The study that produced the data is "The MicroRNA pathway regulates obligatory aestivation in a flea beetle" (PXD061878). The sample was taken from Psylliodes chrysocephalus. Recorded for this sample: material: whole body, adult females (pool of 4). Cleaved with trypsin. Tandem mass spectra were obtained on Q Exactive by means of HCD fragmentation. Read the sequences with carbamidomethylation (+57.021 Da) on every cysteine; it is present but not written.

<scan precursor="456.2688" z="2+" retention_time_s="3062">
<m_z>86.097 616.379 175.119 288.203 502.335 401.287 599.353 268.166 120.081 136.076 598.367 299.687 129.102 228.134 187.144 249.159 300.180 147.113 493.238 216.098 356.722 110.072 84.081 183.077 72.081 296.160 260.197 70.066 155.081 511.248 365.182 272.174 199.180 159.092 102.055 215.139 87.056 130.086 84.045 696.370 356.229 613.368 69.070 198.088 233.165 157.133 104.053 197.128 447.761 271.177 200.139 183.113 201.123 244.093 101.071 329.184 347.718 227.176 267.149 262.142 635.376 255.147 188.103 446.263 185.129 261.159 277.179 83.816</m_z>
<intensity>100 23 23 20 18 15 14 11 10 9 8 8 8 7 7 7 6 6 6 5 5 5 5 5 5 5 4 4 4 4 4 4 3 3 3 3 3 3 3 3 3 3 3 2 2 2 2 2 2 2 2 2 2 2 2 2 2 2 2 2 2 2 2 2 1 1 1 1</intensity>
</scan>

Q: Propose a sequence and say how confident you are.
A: [-17.0265]-QAINTIIR
Conf.: 99%

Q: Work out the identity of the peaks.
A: 84.045: a1, 86.097: imm. L/I, 87.056: imm. N, 101.071: imm. Q, 155.081: a2, 157.133: int. AI-CO, 175.119: y1, 183.077: b2, 185.129: int. AI, 187.144: int. TI-CO, 188.103: int. NT-CO, 197.128: int. TI-H2O, 198.088: int. NT-H2O, 199.180: int. II-CO, 200.139: int. IN-CO, 215.139: int. TI, 216.098: int. NT, 227.176: int. II, 228.134: int. IN, 268.166: a3, 271.177: y2-NH3, 288.203: y2, 296.160: b3, 299.687: y5-H2O(2+), 300.180: y5-NH3(2+), 329.184: int. INT, 356.229: y6-H2O(2+), 356.722: y6-NH3(2+), 401.287: y3, 493.238: b5-H2O, 502.335: y4, 511.248: b5, 598.367: y5-H2O, 599.353: y5-NH3, 616.379: y5